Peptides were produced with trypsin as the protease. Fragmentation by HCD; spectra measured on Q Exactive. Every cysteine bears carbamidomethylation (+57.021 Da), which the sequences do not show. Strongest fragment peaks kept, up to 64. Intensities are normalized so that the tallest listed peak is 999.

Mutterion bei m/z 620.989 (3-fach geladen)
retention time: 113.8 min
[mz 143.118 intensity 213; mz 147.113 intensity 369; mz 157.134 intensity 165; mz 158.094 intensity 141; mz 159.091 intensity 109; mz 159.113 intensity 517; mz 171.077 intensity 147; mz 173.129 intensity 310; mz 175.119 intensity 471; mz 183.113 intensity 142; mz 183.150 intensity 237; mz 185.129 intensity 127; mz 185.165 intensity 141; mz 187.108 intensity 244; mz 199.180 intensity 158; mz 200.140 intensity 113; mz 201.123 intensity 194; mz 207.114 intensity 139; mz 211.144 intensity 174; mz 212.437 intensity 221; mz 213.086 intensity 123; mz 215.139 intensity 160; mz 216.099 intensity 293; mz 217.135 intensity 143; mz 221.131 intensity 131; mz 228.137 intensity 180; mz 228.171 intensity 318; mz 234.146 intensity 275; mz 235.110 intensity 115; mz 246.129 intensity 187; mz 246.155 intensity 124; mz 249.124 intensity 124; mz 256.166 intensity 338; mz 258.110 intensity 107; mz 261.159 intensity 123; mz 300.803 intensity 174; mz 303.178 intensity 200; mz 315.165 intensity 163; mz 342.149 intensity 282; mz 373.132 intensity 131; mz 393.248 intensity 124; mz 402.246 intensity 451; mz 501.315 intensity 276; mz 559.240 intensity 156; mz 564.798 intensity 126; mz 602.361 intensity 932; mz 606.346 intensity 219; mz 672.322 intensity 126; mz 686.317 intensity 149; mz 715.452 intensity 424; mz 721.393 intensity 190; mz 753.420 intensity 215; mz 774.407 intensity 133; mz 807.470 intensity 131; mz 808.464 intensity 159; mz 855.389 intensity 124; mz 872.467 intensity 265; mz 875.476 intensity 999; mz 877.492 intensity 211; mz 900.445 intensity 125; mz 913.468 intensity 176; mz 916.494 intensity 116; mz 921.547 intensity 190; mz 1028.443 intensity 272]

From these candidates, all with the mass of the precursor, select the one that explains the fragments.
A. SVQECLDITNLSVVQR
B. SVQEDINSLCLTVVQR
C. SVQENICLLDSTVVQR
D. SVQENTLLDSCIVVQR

(B)

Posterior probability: 0.99
Labelled peaks:
y1	175.12
y2	303.18
y3	402.25
y4	501.32
y5	602.36
y6	715.45
y7	875.48
b2	187.11
b3	315.17
b5	559.24
b6	672.32
y1-NH3	158.09
b8-H2O	855.39
a2	159.11